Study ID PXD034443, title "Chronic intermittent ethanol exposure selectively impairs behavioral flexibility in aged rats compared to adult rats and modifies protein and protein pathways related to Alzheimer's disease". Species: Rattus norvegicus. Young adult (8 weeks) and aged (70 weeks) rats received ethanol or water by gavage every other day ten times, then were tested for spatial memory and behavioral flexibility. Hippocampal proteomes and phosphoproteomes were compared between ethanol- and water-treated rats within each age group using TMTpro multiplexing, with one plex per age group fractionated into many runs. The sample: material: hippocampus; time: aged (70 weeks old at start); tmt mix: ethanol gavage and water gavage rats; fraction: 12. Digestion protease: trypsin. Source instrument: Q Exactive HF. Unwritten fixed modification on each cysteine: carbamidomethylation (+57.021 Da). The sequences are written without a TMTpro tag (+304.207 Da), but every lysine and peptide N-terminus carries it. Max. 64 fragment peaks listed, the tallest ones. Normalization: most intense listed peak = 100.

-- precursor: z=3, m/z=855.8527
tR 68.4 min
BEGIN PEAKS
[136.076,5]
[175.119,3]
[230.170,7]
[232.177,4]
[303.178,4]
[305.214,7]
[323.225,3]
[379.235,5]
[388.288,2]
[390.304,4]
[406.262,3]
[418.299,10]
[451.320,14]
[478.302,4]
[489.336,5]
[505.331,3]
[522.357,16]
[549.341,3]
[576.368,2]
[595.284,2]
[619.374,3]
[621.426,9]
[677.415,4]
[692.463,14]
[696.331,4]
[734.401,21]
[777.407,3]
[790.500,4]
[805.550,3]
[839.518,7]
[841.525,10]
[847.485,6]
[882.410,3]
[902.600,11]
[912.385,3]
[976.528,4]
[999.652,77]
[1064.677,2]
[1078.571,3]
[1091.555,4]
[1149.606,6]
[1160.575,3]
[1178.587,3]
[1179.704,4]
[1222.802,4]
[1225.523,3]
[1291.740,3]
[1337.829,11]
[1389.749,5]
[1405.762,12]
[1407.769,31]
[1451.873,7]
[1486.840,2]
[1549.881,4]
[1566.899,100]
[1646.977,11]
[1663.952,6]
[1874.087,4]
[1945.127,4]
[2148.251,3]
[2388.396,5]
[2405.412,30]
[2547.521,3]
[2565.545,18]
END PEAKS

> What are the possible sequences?
IASTLKDNDPPIAVAK, 99%

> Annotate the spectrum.
305.214 -> whole tag, 379.235 -> int PPIA, 390.304 -> a1, 418.299 -> b1, 451.320 -> y1, 478.302 -> int PPIAV, 489.336 -> b2, 505.331 -> y2-NH3, 522.357 -> y2, 549.341 -> int PPIAVA, 576.368 -> b3, 621.426 -> y3, 677.415 -> b4, 692.463 -> y4, 777.407 -> int KDND, 790.500 -> b5, 805.550 -> y5, 902.600 -> y6, 999.652 -> y7, 1222.802 -> b6, 1337.829 -> b7, 1451.873 -> b8, 1549.881 -> b9-NH3, 1566.899 -> b9, 1663.952 -> b10, 1874.087 -> b12, 1945.127 -> b13, 2148.251 -> y15, 2565.545 -> prec

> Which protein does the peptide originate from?
Protein disulfide-isomerase A4 (Pdia4, P38659), residues 102 to 117.

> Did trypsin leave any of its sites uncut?
1, namely after K6.